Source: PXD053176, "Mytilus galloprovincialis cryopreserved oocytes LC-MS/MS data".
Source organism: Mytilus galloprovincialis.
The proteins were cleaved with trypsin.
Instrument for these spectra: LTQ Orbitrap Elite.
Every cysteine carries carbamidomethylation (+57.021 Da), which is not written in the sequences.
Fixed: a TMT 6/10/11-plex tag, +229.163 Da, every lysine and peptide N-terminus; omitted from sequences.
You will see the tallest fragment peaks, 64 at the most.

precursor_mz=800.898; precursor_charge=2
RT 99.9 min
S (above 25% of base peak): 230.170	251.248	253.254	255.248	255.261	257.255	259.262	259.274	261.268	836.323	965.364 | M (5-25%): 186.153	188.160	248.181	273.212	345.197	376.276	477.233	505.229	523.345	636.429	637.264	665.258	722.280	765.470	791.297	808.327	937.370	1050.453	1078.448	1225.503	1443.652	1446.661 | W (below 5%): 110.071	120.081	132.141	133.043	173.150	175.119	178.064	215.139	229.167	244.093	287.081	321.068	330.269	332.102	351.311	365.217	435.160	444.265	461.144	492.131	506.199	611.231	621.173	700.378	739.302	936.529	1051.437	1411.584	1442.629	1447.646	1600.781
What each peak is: 120.08 = immonium F | 133.04 = immonium C(cam) | 230.17 = intact tag | 345.20 = b1+ | 376.28 = y1+ | 477.23 = a2+ | 505.23 = b2+ | 523.35 = y2+ | 636.43 = y3+ | 637.26 = a3+ | 665.26 = b3+ | 722.28 = b4+ | 765.47 = y4+ | 808.33 = a5+ | 836.32 = b5+ | 936.53 = y6+ | 937.37 = a6+ | 965.36 = b6+ | 1050.45 = a7+ | 1078.45 = b7+ | 1600.78 = precursor+
Top hit: DCCGNELFK (very strong)
Molecular formula: C62[13C]8H111N15[15N]2O21S2 | Theoretical neutral mass: 1599.7791 Da | Share of listed intensity explained: 28% | Bonds covered: 8 of 8 | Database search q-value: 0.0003 | Protein match: CD164 antigen (MGAL_10B018942, A0A8B6H0I2) | Protein positions: 102-110 | Organism: Mytilus galloprovincialis